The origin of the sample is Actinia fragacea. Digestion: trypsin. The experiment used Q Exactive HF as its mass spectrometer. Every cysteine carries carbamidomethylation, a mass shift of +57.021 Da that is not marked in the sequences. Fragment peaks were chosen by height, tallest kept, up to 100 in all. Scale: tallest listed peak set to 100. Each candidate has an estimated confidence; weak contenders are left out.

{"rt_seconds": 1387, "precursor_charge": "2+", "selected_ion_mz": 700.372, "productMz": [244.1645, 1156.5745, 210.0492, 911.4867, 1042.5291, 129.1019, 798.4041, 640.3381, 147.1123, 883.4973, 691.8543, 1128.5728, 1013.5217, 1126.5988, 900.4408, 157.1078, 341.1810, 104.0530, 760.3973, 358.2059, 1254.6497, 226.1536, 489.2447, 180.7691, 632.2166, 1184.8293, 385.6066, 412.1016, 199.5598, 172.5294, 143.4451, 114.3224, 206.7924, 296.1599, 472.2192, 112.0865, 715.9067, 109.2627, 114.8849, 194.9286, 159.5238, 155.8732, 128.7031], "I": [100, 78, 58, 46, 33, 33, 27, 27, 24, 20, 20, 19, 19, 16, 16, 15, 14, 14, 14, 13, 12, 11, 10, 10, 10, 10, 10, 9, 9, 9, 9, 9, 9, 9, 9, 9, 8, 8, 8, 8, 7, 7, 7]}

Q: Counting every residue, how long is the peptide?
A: Peptide length = 13 residues.

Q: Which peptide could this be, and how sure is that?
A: RPISADSAIMNPK [0.99]

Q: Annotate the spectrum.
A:
244.1645,y2
1156.5745,b11
911.4867,b9
1042.5291,b10
129.1019,y1-H2O
798.4041,b8
640.3381,b6
147.1123,y1
883.4973,a9
691.8543,parent-NH3 2+
1128.5728,y11-H2O
341.1810,y3-NH3
104.0530,immonium M
760.3973,y7
358.2059,y3
226.1536,y2-H2O
489.2447,y4
472.2192,y4-NH3
112.0865,immonium R-NH3

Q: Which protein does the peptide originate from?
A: Clathrin heavy chain (LOC116303332, A0A6P8IR16, Actinia tenebrosa), residues 64 to 76.